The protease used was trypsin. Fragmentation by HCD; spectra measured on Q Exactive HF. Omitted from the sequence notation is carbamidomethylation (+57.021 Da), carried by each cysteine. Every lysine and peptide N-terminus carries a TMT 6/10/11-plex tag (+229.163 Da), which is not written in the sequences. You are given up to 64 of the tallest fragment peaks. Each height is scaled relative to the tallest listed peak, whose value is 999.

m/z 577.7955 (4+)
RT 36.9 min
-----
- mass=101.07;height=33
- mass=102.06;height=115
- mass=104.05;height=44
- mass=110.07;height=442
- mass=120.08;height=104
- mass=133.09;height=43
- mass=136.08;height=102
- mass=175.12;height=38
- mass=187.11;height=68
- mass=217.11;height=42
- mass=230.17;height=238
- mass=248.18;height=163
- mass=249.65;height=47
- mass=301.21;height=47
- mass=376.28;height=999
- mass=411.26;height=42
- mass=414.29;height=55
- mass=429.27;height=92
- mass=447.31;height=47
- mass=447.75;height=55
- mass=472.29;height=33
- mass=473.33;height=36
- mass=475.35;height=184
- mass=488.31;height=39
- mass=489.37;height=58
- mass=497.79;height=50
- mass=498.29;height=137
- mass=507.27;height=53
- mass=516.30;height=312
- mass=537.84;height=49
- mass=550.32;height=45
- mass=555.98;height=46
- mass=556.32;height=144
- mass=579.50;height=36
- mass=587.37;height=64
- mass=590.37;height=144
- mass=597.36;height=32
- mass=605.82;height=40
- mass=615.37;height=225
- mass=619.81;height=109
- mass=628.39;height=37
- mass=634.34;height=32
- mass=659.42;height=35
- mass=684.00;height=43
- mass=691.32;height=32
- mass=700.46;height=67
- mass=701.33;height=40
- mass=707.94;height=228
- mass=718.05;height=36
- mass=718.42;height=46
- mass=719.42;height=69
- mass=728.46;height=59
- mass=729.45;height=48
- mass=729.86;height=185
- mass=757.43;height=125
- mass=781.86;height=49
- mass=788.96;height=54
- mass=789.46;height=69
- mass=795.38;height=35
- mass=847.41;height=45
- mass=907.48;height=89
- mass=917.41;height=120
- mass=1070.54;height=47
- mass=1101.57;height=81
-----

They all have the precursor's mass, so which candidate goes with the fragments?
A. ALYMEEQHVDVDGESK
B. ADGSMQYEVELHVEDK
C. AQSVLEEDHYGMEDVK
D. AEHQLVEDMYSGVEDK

C
The counts of b and y ions that match are 3 for A, 5 for B, 17 for C and 5 for D.

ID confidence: secure, 99%
Matched peaks:
  101.07 immonium Q
  102.06 immonium E
  104.05 immonium M
  110.07 immonium H
  136.08 immonium Y
  187.11 int SV
  230.17 whole tag
  301.21 b1
  376.28 y1
  411.26 b2-H2O
  429.27 b2
  475.35 y2
  488.31 a3
  498.29 b3-H2O
  516.30 b3
  587.37 a4
  590.37 y3
  597.36 b4-H2O
  615.37 b4
  619.81 b9²⁺
  700.46 a5
  719.42 y4
  728.46 b5
  729.86 b11²⁺
  781.86 y11-H2O²⁺
  795.38 b12²⁺
  847.41 y12²⁺
  907.48 y6
  917.41 b14²⁺
  1070.54 y7
  1101.57 b8